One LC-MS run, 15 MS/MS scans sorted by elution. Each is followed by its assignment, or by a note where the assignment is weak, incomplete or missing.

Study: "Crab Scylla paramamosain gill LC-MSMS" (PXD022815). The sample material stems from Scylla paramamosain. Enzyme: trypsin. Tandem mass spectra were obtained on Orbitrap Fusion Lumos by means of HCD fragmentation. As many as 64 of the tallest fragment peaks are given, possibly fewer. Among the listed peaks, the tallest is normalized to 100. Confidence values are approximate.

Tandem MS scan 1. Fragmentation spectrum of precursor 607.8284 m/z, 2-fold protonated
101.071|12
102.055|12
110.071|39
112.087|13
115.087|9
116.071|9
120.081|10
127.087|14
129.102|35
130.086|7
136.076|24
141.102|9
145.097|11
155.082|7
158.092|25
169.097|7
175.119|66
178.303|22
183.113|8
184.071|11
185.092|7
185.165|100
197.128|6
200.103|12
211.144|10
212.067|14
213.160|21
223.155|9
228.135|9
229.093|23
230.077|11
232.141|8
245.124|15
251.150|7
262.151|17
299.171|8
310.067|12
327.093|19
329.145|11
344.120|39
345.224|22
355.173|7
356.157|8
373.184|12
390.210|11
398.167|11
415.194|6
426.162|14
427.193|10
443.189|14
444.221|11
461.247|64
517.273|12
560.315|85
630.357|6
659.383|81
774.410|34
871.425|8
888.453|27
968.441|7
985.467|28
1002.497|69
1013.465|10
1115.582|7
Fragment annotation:
a(2) 185.17
y(5) 560.32
y(6) 659.38
y(9) 1002.50
y(1) 175.12
y(4) 461.25
int. NND 344.12
y(7) 774.41
y(9)-NH3 985.47
y(8) 888.45
y(1)-NH3 158.09
int. NN 229.09
b(2) 213.16
y(2) 262.15
y(2)-NH3 245.12
int. NNDV 443.19
immonium R-NH3 112.09
immonium Q 101.07
int. AQ 200.10
y(3)-NH3 373.18
y(4)-NH3 444.22
y(3) 390.21
int. ND 230.08
int. NDV 329.15
int. IN 228.14
y(8)-NH3 871.43
int. VAQ 299.17
y(10) 1115.58
Interpretation: VINNDVVAQSR [very strong, 99%]
PTMs: none
Mass error: +0.6 ppm

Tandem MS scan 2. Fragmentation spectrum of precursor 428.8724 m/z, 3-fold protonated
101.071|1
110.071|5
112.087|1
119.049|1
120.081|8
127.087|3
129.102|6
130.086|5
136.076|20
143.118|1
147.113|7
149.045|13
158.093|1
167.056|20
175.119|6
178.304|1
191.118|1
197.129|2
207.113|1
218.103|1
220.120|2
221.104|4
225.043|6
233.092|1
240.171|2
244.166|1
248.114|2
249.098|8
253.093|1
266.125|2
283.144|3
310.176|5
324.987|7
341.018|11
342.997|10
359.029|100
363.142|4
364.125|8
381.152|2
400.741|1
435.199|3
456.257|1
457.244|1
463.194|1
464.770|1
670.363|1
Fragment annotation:
immonium Y 136.08
b(3)-NH3 364.13
immonium F 120.08
b(2)-NH3 249.10
y(1) 147.11
y(1)-H2O 129.10
y(2) 310.18
immonium H 110.07
y(1)-NH3 130.09
b(3)-H2O 363.14
b(3) 381.15
b(2)-H2O 248.11
b(2) 266.13
y(3) 457.24
b(4)-NH3 463.19
a(1) 101.07
Interpretation: QHDVNYAFYK [very strong, 99%]
PTMs: none
Mass error: +1.5 ppm

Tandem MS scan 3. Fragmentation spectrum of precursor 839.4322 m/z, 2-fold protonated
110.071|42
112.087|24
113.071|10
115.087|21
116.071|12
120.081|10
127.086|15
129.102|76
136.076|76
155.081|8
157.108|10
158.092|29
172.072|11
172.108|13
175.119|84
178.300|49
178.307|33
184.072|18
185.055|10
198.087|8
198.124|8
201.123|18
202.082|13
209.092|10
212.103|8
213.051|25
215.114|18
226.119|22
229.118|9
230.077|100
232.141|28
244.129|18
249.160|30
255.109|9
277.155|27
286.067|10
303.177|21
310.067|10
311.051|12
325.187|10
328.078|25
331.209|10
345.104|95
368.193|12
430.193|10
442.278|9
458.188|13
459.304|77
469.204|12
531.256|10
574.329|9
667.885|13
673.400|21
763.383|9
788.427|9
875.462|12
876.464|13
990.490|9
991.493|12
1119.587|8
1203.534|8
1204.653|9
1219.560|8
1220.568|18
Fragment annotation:
b(2) 230.08
b(3) 345.10
y(1) 175.12
y(4) 459.30
immonium Y 136.08
int. IY-CO 249.16
y(1)-NH3 158.09
y(2) 232.14
int. IY 277.16
b(2)-NH3 213.05
b(3)-NH3 328.08
immonium R-NH3 112.09
y(6) 673.40
int. DK 244.13
int. DI-CO 201.12
y(2)-NH3 215.11
a(2) 202.08
b(4) 458.19
y(3) 331.21
y(1)-H2O 157.11
a(4) 430.19
y(4)-NH3 442.28
y(7) 788.43
y(5) 574.33
int. DI 229.12
b(10) 1219.56
Interpretation: NDDIYLRDVDKVGR [very strong, 99%]
PTMs: none
Mass error: +1.0 ppm

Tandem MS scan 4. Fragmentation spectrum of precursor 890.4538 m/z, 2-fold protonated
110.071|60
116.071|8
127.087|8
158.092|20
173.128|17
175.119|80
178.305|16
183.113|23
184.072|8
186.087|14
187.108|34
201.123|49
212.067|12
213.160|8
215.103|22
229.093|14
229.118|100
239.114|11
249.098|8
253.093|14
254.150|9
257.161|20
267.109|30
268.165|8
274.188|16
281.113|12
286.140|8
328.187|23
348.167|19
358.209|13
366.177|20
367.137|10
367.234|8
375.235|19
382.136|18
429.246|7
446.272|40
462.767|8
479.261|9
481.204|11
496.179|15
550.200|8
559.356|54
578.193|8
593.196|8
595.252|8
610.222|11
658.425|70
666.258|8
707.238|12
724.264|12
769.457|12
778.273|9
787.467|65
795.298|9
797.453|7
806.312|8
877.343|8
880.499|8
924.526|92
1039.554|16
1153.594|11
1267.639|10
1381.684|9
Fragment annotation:
b(2) 229.12
y(8) 924.53
y(1) 175.12
y(6) 658.43
y(7) 787.47
immonium H 110.07
y(5) 559.36
a(2) 201.12
y(4) 446.27
int. DV-CO 187.11
int. HE 267.11
b(3) 328.19
int. DV 215.10
int. HEV 366.18
y(1)-NH3 158.09
y(2)-NH3 257.16
int. HEV-H2O 348.17
y(3) 375.24
int. DHE 382.14
y(2) 274.19
y(9) 1039.55
int. NDHE 496.18
int. AN 186.09
int. DH 253.09
int. NN 229.09
y(3)-NH3 358.21
y(7)-H2O 769.46
int. DHEV 481.20
int. HE-CO 239.11
y(10) 1153.59
y(11) 1267.64
int. NDH 367.14
int. HEVL 479.26
y(12) 1381.68
int. DVA 286.14
y(8)²⁺ 462.77
int. HE-H2O 249.10
int. VL 213.16
y(4)-NH3 429.25
Interpretation: IDVANNNDHEVLATVR [very strong, 99%]
PTMs: none
Mass error: +1.1 ppm

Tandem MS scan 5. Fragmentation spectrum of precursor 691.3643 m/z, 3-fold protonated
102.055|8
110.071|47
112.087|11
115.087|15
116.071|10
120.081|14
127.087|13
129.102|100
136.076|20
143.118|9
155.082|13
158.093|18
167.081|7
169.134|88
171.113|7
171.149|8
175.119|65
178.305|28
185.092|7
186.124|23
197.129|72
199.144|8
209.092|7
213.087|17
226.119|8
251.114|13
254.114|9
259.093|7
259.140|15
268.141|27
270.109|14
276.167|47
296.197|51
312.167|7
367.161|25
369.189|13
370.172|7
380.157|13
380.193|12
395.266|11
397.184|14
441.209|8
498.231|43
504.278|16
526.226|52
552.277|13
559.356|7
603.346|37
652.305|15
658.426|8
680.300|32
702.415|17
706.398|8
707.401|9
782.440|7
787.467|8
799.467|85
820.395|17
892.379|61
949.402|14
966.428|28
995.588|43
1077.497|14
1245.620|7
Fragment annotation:
int. PV-CO 169.13
y(7) 799.47
int. PV 197.13
y(1) 175.12
b(8) 892.38
b(4) 526.23
int. VPV 296.20
y(2) 276.17
a(4) 498.23
y(9) 995.59
y(5) 603.35
b(6) 680.30
b(2) 268.14
int. PGPD 367.16
int. GK 186.12
y(1)-NH3 158.09
y(6) 702.42
int. PD 213.09
y(4) 504.28
y(2)-NH3 259.14
a(6) 652.31
b(10) 1077.50
b(3) 397.18
int. GPD 270.11
b(9) 949.40
b(2)-NH3 251.11
int. PG-CO 127.09
int. PG 155.08
int. PGPDGK 552.28
b(3)-NH3 380.16
a(3) 369.19
immonium R-NH3 112.09
int. VPVV 395.27
immonium E 102.06
int. VV-CO 171.15
int. VV 199.14
y(7)-NH3 782.44
int. PD-CO 185.09
int. EE 259.09
Interpretation: [Gln->pyro-Glu]-QREEPGPDGKPVPVVVETR [very strong, 99%]
PTMs: cyclisation to pyroglutamate on the N-terminus
Mass error: +0.6 ppm

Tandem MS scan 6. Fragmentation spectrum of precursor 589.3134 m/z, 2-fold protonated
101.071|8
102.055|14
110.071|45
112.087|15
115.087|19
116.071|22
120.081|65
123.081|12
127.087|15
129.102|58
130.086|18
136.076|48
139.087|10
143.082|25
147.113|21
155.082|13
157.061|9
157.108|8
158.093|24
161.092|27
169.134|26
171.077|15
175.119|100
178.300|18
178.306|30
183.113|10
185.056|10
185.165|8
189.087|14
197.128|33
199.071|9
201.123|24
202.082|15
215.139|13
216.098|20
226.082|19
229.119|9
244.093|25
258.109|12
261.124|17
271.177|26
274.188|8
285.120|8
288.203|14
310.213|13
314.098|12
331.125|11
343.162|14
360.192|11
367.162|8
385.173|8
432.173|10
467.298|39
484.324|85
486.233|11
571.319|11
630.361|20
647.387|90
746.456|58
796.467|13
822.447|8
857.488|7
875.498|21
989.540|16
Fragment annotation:
y(1) 175.12
y(5) 647.39
y(4) 484.32
y(6) 746.46
immonium Y 136.08
y(4)-NH3 467.30
int. PV 197.13
a(2) 161.09
y(2)-NH3 271.18
int. PV-CO 169.13
int. NE 244.09
y(1)-NH3 158.09
int. EV-CO 201.12
y(7) 875.50
y(5)-NH3 630.36
int. NE-CO 216.10
int. NE-H2O 226.08
int. YP 261.12
y(8) 989.54
b(2)-H2O 171.08
int. SN 202.08
immonium R-NH3 112.09
y(2) 288.20
int. NEV 343.16
immonium E 102.06
b(2) 189.09
int. PVL 310.21
int. VYP 360.19
int. SNE 331.13
b(4) 432.17
int. EV 229.12
b(3)-H2O 285.12
y(1)-H2O 157.11
y(7)-H2O 857.49
Interpretation: TSNEVYPVLR [very strong, 99%]
PTMs: none
Mass error: -1.4 ppm

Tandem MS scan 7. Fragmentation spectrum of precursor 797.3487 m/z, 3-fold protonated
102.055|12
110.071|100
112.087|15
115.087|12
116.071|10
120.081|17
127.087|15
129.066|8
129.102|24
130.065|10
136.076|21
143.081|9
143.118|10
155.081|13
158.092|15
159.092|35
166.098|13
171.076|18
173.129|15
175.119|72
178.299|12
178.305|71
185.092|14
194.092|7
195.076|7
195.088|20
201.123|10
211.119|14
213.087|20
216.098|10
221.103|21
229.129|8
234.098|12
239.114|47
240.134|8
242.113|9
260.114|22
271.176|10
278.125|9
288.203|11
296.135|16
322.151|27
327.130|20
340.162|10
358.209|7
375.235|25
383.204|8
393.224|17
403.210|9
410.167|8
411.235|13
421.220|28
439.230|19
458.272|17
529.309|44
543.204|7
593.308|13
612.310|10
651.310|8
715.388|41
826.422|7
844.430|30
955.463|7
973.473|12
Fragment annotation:
immonium H 110.07
y(1) 175.12
b(2) 239.11
y(5)-CH4SO 529.31
y(6)-CH4SO 715.39
immonium W 159.09
y(7)-CH4SO 844.43
b(4)-H2O 421.22
b(3)-H2O 322.15
y(3) 375.24
b(2)-H2O 221.10
int. PDN 327.13
b(4) 439.23
y(4)-CH4SO 458.27
y(1)-NH3 158.09
immonium R-NH3 112.09
a(2) 211.12
a(4) 411.24
y(5) 593.31
immonium E 102.06
y(8)-CH4SO 973.47
y(2) 288.20
b(3) 340.16
y(2)-NH3 271.18
b(6) 651.31
y(3)-NH3 358.21
int. PDNTD 543.20
Interpretation: HTTVPDNTDGSNNEEWAM[Oxidation]SLR [strong, 90%]
PTMs: oxidation on M18
Mass error: +0.1 ppm

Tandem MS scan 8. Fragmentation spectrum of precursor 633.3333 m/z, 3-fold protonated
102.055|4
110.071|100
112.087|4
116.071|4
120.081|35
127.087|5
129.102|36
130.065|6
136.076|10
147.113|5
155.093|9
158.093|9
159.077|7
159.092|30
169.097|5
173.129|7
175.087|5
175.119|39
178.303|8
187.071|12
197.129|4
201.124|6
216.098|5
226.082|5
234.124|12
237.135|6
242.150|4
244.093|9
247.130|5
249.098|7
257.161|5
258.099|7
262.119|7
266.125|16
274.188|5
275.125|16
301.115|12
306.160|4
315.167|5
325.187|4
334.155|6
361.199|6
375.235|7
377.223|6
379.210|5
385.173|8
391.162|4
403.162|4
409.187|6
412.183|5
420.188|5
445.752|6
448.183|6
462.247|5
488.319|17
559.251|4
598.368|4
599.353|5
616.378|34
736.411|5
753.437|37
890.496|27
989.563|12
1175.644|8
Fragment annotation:
immonium H 110.07
y(1) 175.12
y(6) 753.44
immonium F 120.08
y(5) 616.38
immonium W 159.09
y(7) 890.50
y(4) 488.32
int. HH 275.13
int. HQ 266.13
int. NF-CO 234.12
int. GEN 301.12
int. GE 187.07
y(8) 989.56
y(1)-NH3 158.09
int. EN 244.09
y(9) 1175.64
int. TV-CO 173.13
y(3) 375.24
int. GE-CO 159.08
int. NF 262.12
int. NFF 409.19
y(6)²⁺ 377.22
int. TV 201.12
int. GENF 448.18
int. FW 334.16
y(7)²⁺ 445.75
int. VH 237.14
y(2)-NH3 257.16
y(5)-NH3 599.35
int. EN-H2O 226.08
y(2) 274.19
y(6)-NH3 736.41
b(3) 315.17
b(4)-NH3 412.18
int. HQL 379.21
int. EN-CO 216.10
int. HH-CO 247.13
b(2)-NH3 169.10
immonium E 102.06
int. QL 242.15
b(5)-NH3 559.25
immonium R-NH3 112.09
int. ENF 391.16
y(5)-H2O 598.37
int. FW-CO 306.16
Interpretation: KGENFFWVHHQLTVR [very strong, 99%]
PTMs: none
Mass error: +1.8 ppm

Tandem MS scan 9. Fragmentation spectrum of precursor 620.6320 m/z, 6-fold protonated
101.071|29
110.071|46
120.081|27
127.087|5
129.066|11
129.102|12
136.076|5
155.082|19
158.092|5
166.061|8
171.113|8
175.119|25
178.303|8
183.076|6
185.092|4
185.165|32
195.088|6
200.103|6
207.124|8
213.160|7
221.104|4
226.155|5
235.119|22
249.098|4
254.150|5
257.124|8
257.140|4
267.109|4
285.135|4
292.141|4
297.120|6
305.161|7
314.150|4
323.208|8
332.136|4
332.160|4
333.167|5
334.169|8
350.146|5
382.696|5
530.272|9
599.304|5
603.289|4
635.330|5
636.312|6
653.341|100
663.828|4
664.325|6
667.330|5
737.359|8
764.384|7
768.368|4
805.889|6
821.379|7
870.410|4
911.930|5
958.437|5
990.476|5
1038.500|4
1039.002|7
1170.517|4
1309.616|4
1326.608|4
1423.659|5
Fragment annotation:
y(5) 653.34
immonium H 110.07
a(2) 185.17
immonium Q 101.07
immonium F 120.08
y(1) 175.12
int. PH 235.12
int. PG 155.08
int. GA 129.07
int. GAQ 257.12
int. PH-CO 207.12
y(12)²⁺ 737.36
b(4)-H2O 323.21
int. LG 171.11
b(2) 213.16
y(2)-NH3 305.16
int. AQ 200.10
y(11)²⁺+i 664.33
y(13)²⁺ 805.89
int. HG 195.09
y(5)-NH3 636.31
int. DPH 350.15
int. PG-CO 127.09
y(1)-NH3 158.09
int. PGV 254.15
y(5)-H2O 635.33
b(19)²⁺ 990.48
y(10)²⁺ 599.30
int. EH-H2O 249.10
int. PSF 332.16
int. EH 267.11
int. PS 185.09
int. HF-CO 257.14
int. HF 285.14
y(11)-NH3 1309.62
y(14)²⁺ 870.41
y(11)²⁺ 663.83
y(6) 768.37
int. PSF-H2O 314.15
int. PHG 292.14
Interpretation: VLGAQADPHGKFNM[Oxidation]PPGVM[Oxidation]EHFETATRDPSFFR [strong, 90%]
PTMs: oxidation on M14 and oxidation on M19
Mass error: +0.7 ppm

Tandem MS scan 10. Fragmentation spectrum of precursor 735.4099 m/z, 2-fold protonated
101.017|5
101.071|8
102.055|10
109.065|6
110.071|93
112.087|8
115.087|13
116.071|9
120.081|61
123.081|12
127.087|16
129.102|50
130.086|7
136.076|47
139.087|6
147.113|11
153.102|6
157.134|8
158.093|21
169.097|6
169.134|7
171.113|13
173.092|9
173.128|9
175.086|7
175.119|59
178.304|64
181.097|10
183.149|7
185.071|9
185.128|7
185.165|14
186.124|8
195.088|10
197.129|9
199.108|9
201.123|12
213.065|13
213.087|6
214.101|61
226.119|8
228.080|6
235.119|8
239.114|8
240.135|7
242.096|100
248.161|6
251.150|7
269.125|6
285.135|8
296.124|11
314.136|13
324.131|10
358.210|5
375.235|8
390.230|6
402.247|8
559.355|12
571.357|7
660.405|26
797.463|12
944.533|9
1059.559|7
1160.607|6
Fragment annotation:
immonium H 110.07
immonium F 120.08
y(1) 175.12
y(6) 660.41
y(1)-NH3 158.09
a(2) 185.17
int. PTD 314.14
y(7) 797.46
y(5) 559.36
int. PTD-H2O 296.12
y(8) 944.53
immonium R-NH3 112.09
y(3) 375.24
y(9) 1059.56
y(10) 1160.61
y(7)-H2O²⁺ 390.23
y(3)-NH3 358.21
Interpretation: IVPTDFHTAISLR [very strong, 99%]
PTMs: none
Mass error: +1.0 ppm

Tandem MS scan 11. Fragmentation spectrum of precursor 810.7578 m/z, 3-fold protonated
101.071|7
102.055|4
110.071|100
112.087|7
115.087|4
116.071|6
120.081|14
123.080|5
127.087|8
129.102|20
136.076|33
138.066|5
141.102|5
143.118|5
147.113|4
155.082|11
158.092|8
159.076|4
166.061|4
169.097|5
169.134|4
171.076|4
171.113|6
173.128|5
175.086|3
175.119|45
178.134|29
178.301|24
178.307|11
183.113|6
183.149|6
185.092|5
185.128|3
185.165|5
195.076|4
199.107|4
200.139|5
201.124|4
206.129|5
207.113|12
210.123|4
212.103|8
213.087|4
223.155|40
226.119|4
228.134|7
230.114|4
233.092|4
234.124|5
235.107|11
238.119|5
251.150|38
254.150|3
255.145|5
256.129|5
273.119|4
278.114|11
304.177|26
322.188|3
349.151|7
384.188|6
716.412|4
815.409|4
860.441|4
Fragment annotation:
immonium H 110.07
y(1) 175.12
a(2) 223.16
b(2) 251.15
immonium Y 136.08
b(3)-H2O 304.18
int. AY-CO 207.11
int. AY 235.11
int. YN 278.11
int. PG 155.08
int. PG-CO 127.09
int. TQ-H2O 212.10
y(1)-NH3 158.09
immonium R-NH3 112.09
int. AYN 349.15
immonium Q 101.07
int. NL 228.13
int. PGTQ 384.19
int. PGT 256.13
int. PGT-H2O 238.12
int. NL-CO 200.14
b(4)-H2O²⁺ 234.12
y(2)-NH3 273.12
int. TQ 230.11
int. GT 159.08
int. LA 185.13
b(3) 322.19
Interpretation: HLAYNLPGTQYSDRVVLNVDR [weak, 60%]; or something else [weak, 40%]

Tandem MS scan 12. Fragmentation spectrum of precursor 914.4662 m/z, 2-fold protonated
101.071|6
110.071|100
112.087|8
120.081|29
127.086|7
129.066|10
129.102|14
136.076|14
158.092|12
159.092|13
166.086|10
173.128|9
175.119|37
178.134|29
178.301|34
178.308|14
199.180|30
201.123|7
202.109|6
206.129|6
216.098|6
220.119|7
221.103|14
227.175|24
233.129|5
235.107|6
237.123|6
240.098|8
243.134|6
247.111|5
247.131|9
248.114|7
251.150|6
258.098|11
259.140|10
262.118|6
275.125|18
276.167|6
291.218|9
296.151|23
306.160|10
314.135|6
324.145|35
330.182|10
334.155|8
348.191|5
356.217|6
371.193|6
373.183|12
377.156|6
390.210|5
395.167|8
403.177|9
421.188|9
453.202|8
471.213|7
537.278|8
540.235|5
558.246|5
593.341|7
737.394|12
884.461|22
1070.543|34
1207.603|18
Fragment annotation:
immonium H 110.07
y(1) 175.12
int. HW 324.15
y(8) 1070.54
a(2) 199.18
immonium F 120.08
b(2) 227.18
int. HW-CO 296.15
y(7) 884.46
int. HH 275.13
y(9) 1207.60
immonium W 159.09
y(1)-NH3 158.09
y(3)-NH3 373.18
y(6) 737.39
y(2)-NH3 259.14
int. WF-CO 306.16
int. FSL-H2O 330.18
int. WFS 421.19
int. HH-CO 247.13
int. SL-CO 173.13
int. WFS-H2O 403.18
int. EQH 395.17
immonium R-NH3 112.09
int. WF 334.16
y(4) 537.28
int. HWF 471.21
int. SL 201.12
int. LE 243.13
int. FS 235.11
int. FN 262.12
int. EQH-H2O 377.16
b(3) 356.22
immonium Q 101.07
y(2) 276.17
int. NT 216.10
int. LEQ 371.19
int. FSL 348.19
int. HWFS 558.25
y(3) 390.21
Interpretation: LLEQHHWFSLFNTR [very strong, 99%]
PTMs: none
Mass error: -2.1 ppm

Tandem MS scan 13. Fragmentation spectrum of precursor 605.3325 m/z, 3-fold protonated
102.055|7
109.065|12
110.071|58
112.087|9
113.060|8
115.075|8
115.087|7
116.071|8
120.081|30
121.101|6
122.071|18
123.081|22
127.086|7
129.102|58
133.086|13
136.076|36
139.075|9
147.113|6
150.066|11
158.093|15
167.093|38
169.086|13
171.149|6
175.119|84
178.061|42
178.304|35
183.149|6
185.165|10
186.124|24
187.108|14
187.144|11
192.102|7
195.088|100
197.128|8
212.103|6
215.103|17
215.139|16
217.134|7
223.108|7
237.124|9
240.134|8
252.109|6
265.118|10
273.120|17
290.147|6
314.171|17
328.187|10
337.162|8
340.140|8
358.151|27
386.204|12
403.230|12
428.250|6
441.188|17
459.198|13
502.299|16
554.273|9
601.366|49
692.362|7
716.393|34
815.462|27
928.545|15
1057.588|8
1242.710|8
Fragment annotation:
b(2) 195.09
y(1) 175.12
immonium H 110.07
y(5) 601.37
a(2) 167.09
immonium Y 136.08
y(6) 716.39
y(7) 815.46
b(3) 358.15
int. GK 186.12
b(4)-H2O 441.19
int. VDV 314.17
y(2)-NH3 273.12
int. VD 215.10
y(4) 502.30
int. TI 215.14
y(8) 928.55
y(1)-NH3 158.09
int. VD-CO 187.11
b(4) 459.20
y(3)-NH3 386.20
y(3) 403.23
int. TI-CO 187.14
int. YT 265.12
int. IVD 328.19
immonium R-NH3 112.09
int. YT-CO 237.12
b(5)-H2O 554.27
b(3)-H2O 340.14
int. TI-H2O 197.13
y(9) 1057.59
y(11) 1242.71
immonium E 102.06
y(2) 290.15
int. IGKE 428.25
Interpretation: GHYTIGKEIVDVVLDR [very strong, 99%]
PTMs: none
Mass error: +1.3 ppm

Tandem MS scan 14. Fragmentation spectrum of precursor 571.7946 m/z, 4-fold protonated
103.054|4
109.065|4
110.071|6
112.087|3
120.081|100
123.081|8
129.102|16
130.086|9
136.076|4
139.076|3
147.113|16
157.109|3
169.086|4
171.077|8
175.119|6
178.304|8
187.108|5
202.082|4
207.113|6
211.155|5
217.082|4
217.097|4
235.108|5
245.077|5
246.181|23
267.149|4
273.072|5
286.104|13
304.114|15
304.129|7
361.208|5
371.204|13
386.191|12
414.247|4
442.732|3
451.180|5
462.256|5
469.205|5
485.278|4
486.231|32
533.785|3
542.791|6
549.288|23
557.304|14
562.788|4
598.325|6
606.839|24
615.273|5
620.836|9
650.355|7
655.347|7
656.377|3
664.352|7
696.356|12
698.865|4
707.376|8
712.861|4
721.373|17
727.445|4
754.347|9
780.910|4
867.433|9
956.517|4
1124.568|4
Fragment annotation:
b(2)-NH3²⁺ 120.08
b(4) 486.23
y(5) 549.29
y(2) 246.18
b(13)²⁺ 721.37
y(1)-H2O 129.10
y(1) 147.11
int. STD 304.11
y(15)³⁺ 557.30
int. STD-H2O 286.10
b(3) 371.20
y(6) 696.36
b(6)²⁺ 386.19
b(11)²⁺ 620.84
y(1)-NH3 130.09
b(6)-NH3 754.35
b(7)-NH3 867.43
b(12)-H2O²⁺ 655.35
b(12)²⁺ 664.35
b(9)²⁺ 542.79
int. DE 245.08
b(4)-NH3²⁺ 235.11
b(4)-NH3 469.21
int. FSTD 451.18
int. VS 187.11
y(3) 361.21
y(4) 462.26
b(5) 615.27
b(10)-NH3 1124.57
int. TD 217.08
b(13)-NH3²⁺ 712.86
int. SN 202.08
b(10)-NH3²⁺ 562.79
immonium R-NH3 112.09
b(7)²⁺ 442.73
b(9)-H2O²⁺ 533.79
Interpretation: RVDDERIISGVSNFFSTDVK [very strong, 99%]
PTMs: none
Mass error: -0.1 ppm

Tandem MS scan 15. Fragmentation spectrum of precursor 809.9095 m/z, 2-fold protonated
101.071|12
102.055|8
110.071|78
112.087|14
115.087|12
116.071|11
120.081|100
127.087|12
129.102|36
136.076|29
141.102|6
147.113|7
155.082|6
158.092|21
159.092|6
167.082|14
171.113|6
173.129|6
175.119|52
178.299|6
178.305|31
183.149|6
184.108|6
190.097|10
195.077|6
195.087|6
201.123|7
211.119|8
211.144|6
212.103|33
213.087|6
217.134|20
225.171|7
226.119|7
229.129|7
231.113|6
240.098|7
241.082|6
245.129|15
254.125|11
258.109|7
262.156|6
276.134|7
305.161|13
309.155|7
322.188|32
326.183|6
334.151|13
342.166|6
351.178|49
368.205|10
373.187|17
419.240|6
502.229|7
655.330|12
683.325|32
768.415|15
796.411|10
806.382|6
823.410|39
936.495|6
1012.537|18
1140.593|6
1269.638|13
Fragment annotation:
immonium F 120.08
y(1) 175.12
y(6) 823.41
b(6) 683.33
y(2) 322.19
y(1)-NH3 158.09
int. PFQ 373.19
a(7) 768.42
immonium R-NH3 112.09
y(2)-NH3 305.16
a(6) 655.33
immonium Q 101.07
int. PNR 368.21
b(7) 796.41
immonium E 102.06
int. PFQE 502.23
y(6)-NH3 806.38
b(6)²⁺ 342.17
y(7) 936.50
Interpretation: [Gln->pyro-Glu]-QGFPNRIPFQEFR [strong, 90%]
PTMs: cyclisation to pyroglutamate on the N-terminus
Mass error: -0.5 ppm